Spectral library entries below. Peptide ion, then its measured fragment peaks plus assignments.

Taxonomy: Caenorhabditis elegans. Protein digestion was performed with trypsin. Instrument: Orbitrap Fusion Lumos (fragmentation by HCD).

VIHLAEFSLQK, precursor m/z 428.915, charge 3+
110.071; 4 = immonium H
120.081; 14 = immonium F
129.102; 10 = y1-H2O
130.086; 3 = y1-NH3
136.076; 3
147.113; 5 = y1
167.056; 8
169.134; 6
173.129; 4
175.119; 7
178.237; 4
178.255; 3
185.166; 2 = a2
187.144; 4
197.129; 5
199.181; 10
201.124; 6
208.954; 18
215.139; 3
223.156; 2
225.099; 4
227.175; 5
231.111; 3
242.151; 3
251.151; 11
257.162; 6 = y2-H2O
258.146; 9 = y2-NH3
275.171; 5 = y2
275.207; 2
285.143; 3
299.142; 4
310.213; 2
318.925; 5
330.182; 3
341.021; 6
342.998; 3
350.221; 14 = b3
359.030; 100
364.239; 3 = internal-IHL
388.257; 6 = y3
420.229; 2
421.258; 6
451.235; 3 = internal-HLAE
463.303; 5 = b4
475.290; 10 = y4
478.298; 4
478.800; 11
517.338; 2
524.225; 7
534.343; 7 = b5
536.286; 13
569.302; 3
622.357; 5 = y5
637.308; 4
644.377; 2
647.377; 3
649.373; 5
663.386; 9 = b6
759.469; 6
760.467; 9
858.533; 4
859.533; 5
935.527; 3 = y8
956.594; 5
ID confidence: very high

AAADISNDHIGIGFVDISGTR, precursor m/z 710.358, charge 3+
110.071; 13 = immonium H
114.006; 10
115.087; 19 = a2
120.081; 27 = immonium F
129.102; 18
136.076; 75
143.082; 48 = b2
147.113; 23
153.094; 13
169.097; 20
175.120; 33 = y1
178.248; 44
181.097; 33
185.130; 37
201.125; 18
226.995; 17
237.124; 21
243.401; 15
292.131; 85
329.148; 27 = b4
391.201; 18
420.224; 41 = y4
454.177; 22
518.306; 20
533.305; 45 = y5
548.278; 18
567.255; 22
600.021; 21
624.309; 20
648.332; 58 = y6
690.001; 21
691.354; 21
701.831; 21
829.448; 33
844.427; 64 = y16++
852.413; 45
867.393; 19
878.420; 26
888.514; 31
893.451; 23
894.449; 25
900.962; 28 = y17++
901.473; 40
902.978; 24
951.480; 57 = y9
958.977; 20
959.524; 53
994.509; 40
996.475; 31
1030.578; 92
1031.597; 27
1121.593; 85 = y11
1122.601; 88 = y11 13C
1129.651; 100
1155.562; 24
1234.679; 34 = y12
ID confidence: very high